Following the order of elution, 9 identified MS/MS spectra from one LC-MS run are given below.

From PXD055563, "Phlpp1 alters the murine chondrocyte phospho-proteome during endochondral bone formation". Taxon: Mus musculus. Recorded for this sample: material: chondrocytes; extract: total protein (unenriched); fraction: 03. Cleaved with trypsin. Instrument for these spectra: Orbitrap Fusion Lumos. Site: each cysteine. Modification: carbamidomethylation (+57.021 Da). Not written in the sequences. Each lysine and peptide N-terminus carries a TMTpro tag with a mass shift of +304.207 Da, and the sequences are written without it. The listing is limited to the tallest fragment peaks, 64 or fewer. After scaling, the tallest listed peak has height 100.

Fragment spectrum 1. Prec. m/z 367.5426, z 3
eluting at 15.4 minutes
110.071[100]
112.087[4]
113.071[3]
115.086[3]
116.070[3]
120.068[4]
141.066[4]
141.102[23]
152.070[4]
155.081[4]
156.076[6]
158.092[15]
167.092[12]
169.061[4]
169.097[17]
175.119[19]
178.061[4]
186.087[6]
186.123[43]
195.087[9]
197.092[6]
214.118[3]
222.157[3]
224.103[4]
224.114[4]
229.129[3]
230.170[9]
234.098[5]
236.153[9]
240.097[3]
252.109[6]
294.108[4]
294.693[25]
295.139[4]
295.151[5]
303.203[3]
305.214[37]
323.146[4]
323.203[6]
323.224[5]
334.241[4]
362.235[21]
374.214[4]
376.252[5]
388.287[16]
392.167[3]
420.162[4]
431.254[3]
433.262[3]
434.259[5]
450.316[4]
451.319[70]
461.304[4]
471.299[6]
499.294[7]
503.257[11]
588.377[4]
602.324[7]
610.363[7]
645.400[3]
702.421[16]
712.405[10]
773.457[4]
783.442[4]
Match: GHVEQAR
Confidence in the match: 95%
Formula: C40[13C]7H78N14[15N]2O14
Precursor error: +0.1 ppm
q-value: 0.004
Stretches of unproven order: Q5-A6
Peaks accounted for: 110.07 = immonium H, 112.09 = immonium R-NH3, 158.09 = y1-NH3, 175.12 = y1, 229.13 = y2-NH3, 305.21 = whole tag, 334.24 = a1, 362.24 = b1, 374.21 = y3, 471.30 = a2, 499.29 = b2, 503.26 = y4, 602.32 = y5

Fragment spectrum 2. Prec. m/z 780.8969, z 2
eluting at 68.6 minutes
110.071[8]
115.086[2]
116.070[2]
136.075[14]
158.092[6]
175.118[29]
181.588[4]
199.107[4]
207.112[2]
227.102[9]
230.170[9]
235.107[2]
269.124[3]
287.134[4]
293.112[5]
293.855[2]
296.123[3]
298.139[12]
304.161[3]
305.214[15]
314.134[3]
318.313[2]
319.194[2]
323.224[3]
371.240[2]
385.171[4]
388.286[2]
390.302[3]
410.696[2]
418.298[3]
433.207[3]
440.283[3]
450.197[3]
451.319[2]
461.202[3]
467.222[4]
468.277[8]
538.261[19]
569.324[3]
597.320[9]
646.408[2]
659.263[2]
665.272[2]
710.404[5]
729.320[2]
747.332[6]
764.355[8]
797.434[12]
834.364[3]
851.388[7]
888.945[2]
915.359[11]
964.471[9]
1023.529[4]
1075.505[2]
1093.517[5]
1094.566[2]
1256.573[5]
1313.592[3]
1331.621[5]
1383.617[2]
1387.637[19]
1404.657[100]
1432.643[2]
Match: YEISPEAYER
Confidence in the match: 99%
Formula: C64[13C]7H106N14[15N]2O23
Precursor error: +0.0 ppm
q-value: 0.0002
Stretches of unproven order: P5-E6
Peaks accounted for: 136.08 = immonium Y, 158.09 = y1-NH3, 175.12 = y1, 287.13 = y2-NH3, 296.12 = int SPE-H2O, 298.14 = int PEA, 304.16 = y2, 305.21 = whole tag, 314.13 = int SPE, 385.17 = int SPEA, 440.28 = a1, 450.20 = y3-NH3, 461.20 = int PEAY, 467.22 = y3, 468.28 = b1, 538.26 = y4, 569.32 = a2, 597.32 = b2, 710.40 = b3, 747.33 = y6-NH3, 764.36 = y6, 797.43 = b4, 834.36 = y7-NH3, 851.39 = y7, 964.47 = y8, 1023.53 = b6, 1075.51 = y9-H2O, 1093.52 = y9, 1094.57 = b7

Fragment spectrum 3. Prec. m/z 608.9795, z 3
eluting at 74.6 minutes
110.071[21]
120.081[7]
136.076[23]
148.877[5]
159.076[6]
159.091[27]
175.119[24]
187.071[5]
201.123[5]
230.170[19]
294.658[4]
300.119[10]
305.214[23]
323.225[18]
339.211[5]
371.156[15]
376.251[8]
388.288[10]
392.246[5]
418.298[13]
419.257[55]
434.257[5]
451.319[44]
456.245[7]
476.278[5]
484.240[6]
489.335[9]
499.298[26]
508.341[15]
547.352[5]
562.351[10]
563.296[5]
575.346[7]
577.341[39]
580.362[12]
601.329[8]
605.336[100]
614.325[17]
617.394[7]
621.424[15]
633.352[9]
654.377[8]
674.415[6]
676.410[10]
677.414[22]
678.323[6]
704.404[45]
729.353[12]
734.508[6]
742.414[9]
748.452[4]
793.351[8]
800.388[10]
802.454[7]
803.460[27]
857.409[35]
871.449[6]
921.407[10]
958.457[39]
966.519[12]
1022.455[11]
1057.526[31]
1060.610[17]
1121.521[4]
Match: NWVVTGADDM[+15.9949]QIR
Confidence in the match: 99%
Formula: C72[13C]7H126N20[15N]2O25S
Precursor error: +0.3 ppm
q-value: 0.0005
Stretches of unproven order: G6-A7, M10-I12
Peaks accounted for: 159.09 = immonium W, 175.12 = y1, 305.21 = whole tag, 419.26 = b1, 499.30 = y4-CH4SO, 563.30 = y4, 577.34 = a2, 605.34 = b2, 614.33 = y5-CH4SO, 676.41 = a3, 678.32 = y5, 704.40 = b3, 729.35 = y6-CH4SO, 793.35 = y6, 800.39 = y7-CH4SO, 857.41 = y8-CH4SO, 921.41 = y8, 958.46 = y9-CH4SO, 1022.46 = y9, 1057.53 = y10-CH4SO, 1121.52 = y10
Probably co-isolated: LAQGEYIAPEK (3+, m/z 609.69): 451.32 = y1, 489.34 = b2, 580.36 = y2, 617.39 = b3, 674.42 = b4, 677.41 = y3, 748.45 = y4, 803.46 = b5, 966.52 = b6

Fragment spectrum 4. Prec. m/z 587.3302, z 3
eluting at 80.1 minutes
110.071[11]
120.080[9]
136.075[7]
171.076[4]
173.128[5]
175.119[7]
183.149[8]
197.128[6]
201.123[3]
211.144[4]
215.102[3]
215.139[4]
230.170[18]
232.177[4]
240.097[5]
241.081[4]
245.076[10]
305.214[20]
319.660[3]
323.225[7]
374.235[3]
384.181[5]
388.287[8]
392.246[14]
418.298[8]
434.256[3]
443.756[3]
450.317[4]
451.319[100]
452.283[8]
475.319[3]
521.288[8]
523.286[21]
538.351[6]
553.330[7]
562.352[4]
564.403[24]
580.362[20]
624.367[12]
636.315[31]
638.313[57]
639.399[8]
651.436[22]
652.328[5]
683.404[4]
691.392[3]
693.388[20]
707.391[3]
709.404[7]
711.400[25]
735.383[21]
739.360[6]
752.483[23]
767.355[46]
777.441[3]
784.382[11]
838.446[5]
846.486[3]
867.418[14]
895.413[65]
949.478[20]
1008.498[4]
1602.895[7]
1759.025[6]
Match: SMDEQLTSLK
Confidence in the match: 99%
Formula: C63[13C]14H132N14[15N]4O25S
Precursor error: +0.3 ppm
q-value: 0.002
Stretches of unproven order: none
Peaks accounted for: 173.13 = int SL-CO, 197.13 = int LT-H2O, 201.12 = int SL, 215.14 = int LT, 245.08 = int DE, 305.21 = whole tag, 392.25 = b1, 451.32 = y1, 523.29 = b2, 553.33 = y7-NH3²⁺, 564.40 = y2, 638.31 = b3, 651.44 = y3, 739.36 = a4, 752.48 = y4, 767.36 = b4, 867.42 = a5, 895.41 = b5, 1008.50 = b6
Probably co-isolated: ESDVVDVMEK (3+, m/z 586.99): 521.29 = b2, 580.36 = y2, 636.32 = b3, 711.40 = y3, 735.38 = b4, 949.48 = b6

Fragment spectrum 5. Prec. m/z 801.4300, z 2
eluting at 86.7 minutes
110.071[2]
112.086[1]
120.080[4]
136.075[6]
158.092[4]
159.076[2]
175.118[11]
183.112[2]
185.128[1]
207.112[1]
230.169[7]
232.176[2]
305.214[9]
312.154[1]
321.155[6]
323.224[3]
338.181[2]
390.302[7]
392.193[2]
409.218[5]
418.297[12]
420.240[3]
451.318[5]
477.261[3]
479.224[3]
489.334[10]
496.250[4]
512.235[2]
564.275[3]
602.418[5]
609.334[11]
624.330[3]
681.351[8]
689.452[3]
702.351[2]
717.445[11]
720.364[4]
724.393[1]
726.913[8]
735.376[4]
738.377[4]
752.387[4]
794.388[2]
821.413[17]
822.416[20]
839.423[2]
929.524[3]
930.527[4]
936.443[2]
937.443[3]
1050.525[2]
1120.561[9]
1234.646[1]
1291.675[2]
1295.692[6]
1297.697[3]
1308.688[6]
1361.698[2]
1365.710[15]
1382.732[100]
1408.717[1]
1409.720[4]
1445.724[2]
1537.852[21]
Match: LALDM[+15.9949]EISAYR
Confidence in the match: 99%
Formula: C64[13C]7H117N15[15N]2O22S
Precursor error: -0.1 ppm
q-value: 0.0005
Stretches of unproven order: none
Peaks accounted for: 112.09 = immonium R-NH3, 136.08 = immonium Y, 158.09 = y1-NH3, 175.12 = y1, 305.21 = whole tag, 321.16 = y2-NH3, 338.18 = y2, 390.30 = a1, 392.19 = y3-NH3, 409.22 = y3, 418.30 = b1, 479.22 = y4-NH3, 489.33 = b2, 496.25 = y4, 602.42 = b3, 609.33 = y5, 689.45 = a4, 717.45 = b4, 720.36 = y6-H2O, 738.38 = y6, 821.41 = y7-CH4SO, 929.52 = b6-CH4SO, 930.53 = b6-CH4SO M+1, 936.44 = y8-CH4SO, 1120.56 = y10-CH4SO, 1409.72 = b10-H2O

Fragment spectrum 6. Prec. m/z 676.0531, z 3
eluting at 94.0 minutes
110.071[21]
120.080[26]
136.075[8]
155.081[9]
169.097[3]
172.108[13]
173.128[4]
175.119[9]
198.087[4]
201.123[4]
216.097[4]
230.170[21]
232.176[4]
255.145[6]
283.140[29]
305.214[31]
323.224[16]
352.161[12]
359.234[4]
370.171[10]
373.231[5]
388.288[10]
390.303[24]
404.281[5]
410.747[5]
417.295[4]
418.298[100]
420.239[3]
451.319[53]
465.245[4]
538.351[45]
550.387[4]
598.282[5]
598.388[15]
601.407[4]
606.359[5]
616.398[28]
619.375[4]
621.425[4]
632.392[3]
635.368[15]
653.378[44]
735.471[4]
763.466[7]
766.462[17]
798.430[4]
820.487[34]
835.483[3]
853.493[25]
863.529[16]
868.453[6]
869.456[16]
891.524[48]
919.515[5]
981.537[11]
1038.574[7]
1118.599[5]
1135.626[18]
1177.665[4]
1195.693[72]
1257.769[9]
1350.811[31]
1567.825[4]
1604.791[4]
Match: LPTFGAPGQSLDSK
Confidence in the match: 99%
Formula: C79[13C]14H150N18[15N]4O27
Precursor error: -0.8 ppm
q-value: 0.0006
Stretches of unproven order: P2-T3, G8-Q9
Peaks accounted for: 120.08 = immonium F, 155.08 = int PG, 169.10 = int AP, 173.13 = int SL-CO, 198.09 = int QS-H2O, 201.12 = int SL, 216.10 = int QS, 283.14 = int PGQ, 305.21 = whole tag, 370.17 = int PGQS, 390.30 = a1, 418.30 = b1, 451.32 = y1, 538.35 = y2, 598.28 = int PGQSLD, 598.39 = b3-H2O, 616.40 = b3, 635.37 = y3-H2O, 653.38 = y3, 735.47 = a4, 763.47 = b4, 766.46 = y4, 820.49 = b5, 835.48 = y5-H2O, 853.49 = y5, 863.53 = a6, 891.52 = b6, 1038.57 = y7, 1118.60 = y8-NH3, 1135.63 = y8

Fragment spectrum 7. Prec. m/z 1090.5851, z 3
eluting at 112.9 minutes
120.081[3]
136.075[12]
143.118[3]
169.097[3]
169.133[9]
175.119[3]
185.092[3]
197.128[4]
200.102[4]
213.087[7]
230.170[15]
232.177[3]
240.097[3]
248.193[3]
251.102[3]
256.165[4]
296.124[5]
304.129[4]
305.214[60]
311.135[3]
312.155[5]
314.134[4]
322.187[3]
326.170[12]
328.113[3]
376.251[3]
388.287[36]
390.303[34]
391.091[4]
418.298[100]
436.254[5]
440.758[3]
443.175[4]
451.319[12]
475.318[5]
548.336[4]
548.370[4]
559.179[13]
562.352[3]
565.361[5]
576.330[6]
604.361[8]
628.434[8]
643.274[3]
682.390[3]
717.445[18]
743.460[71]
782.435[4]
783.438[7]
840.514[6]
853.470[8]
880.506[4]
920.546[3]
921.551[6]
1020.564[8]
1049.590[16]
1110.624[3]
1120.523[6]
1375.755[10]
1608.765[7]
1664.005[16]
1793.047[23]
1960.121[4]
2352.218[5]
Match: AVEIYASVAQLTPVDSEALENEANK
Confidence in the match: 90%
Formula: C131[13C]14H235N31[15N]4O49
Precursor error: +0.3 ppm
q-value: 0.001
Stretches of unproven order: A6-A23
Peaks accounted for: 136.08 = immonium Y, 305.21 = whole tag, 376.25 = b1, 451.32 = y1, 475.32 = b2, 548.34 = y2-NH3, 565.36 = y2, 604.36 = b3, 717.45 = b4, 880.51 = b5, 1020.56 = b7-H2O

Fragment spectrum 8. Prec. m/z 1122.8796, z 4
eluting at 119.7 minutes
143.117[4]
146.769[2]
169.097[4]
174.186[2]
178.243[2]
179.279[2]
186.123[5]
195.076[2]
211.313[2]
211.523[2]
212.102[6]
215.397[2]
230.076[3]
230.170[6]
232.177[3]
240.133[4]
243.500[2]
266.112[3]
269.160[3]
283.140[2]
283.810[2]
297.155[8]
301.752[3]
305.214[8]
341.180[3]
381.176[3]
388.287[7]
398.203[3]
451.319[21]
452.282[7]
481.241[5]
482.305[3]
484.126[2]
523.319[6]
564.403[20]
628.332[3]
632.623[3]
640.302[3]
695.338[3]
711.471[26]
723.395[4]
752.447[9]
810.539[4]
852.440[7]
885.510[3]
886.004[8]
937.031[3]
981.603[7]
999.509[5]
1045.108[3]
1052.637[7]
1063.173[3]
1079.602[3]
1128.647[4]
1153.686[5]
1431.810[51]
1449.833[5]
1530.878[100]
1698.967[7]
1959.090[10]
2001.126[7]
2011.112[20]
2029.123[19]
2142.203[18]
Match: FAAEEFKVPAATSAIITNDGIGINPAQTAGNVFLK
Confidence in the match: 99%
Formula: C186[13C]21H330N44[15N]6O59
Precursor error: +0.2 ppm
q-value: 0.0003
Stretches of unproven order: A3-E4, P9-A10, T12-A14, I16-N24, P25-Q27, G30-N31
Peaks accounted for: 169.10 = int PA, 212.10 = int NP, 230.08 = int ND, 240.13 = int PAA, 283.14 = int NPA, 297.16 = int PAQ, 305.21 = whole tag, 341.18 = int PAAT, 398.20 = int PAQT, 451.32 = y1, 452.28 = b1, 523.32 = b2, 564.40 = y2, 711.47 = y3, 723.40 = b4, 810.54 = y4, 852.44 = b5, 885.51 = b11²⁺, 981.60 = y6, 999.51 = b6, 1052.64 = y7, 1153.69 = y8, 1431.81 = b7, 1449.83 = y11, 1530.88 = b8, 1698.97 = b10, 2001.13 = a14, 2011.11 = b14-H2O, 2029.12 = b14, 2142.20 = b15

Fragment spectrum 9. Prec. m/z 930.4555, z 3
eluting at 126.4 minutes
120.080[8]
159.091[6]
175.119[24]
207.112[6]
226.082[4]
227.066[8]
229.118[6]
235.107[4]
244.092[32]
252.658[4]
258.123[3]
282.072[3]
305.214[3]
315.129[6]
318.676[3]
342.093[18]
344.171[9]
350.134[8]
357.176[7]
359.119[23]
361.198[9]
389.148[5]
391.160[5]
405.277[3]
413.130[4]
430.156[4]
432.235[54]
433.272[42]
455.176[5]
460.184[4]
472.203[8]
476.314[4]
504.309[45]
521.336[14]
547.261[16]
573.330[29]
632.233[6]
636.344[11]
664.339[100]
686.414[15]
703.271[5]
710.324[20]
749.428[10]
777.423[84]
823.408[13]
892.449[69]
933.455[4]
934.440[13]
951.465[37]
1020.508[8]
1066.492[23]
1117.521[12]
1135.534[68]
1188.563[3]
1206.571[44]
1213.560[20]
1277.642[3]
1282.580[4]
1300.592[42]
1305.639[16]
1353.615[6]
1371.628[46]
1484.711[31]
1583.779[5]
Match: QACLDQDAVIASFDQLYDAWR
Confidence in the match: 99%
Formula: C117[13C]7H186N30[15N]2O39S
Precursor error: -0.2 ppm
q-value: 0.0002
Stretches of unproven order: none
Peaks accounted for: 120.08 = immonium F, 159.09 = immonium W, 175.12 = y1, 207.11 = int SF-CO, 229.12 = int LD, 235.11 = int SF, 244.09 = int DQ, 258.12 = int AW, 305.21 = whole tag, 315.13 = int QDA, 344.17 = y2-NH3, 350.13 = int SFD, 357.18 = int LDQ, 359.12 = int DQD, 361.20 = y2, 389.15 = int CLD, 391.16 = int FDQ, 405.28 = a1, 430.16 = int DQDA, 432.24 = y3, 433.27 = b1, 460.18 = int ACLD, 472.20 = int LDQD, 476.31 = a2, 504.31 = b2, 547.26 = y4, 636.34 = a3, 664.34 = b3, 710.32 = y5, 749.43 = a4, 777.42 = b4, 823.41 = y6, 892.45 = b5, 933.46 = y7-H2O, 934.44 = y7-NH3, 951.47 = y7, 1020.51 = b6, 1066.49 = y8, 1117.52 = b7-H2O, 1135.53 = b7, 1188.56 = b8-H2O, 1206.57 = b8, 1213.56 = y9, 1277.64 = a9, 1282.58 = y10-H2O, 1300.59 = y10, 1305.64 = b9, 1353.62 = y11-H2O, 1371.63 = y11, 1484.71 = y12, 1583.78 = y13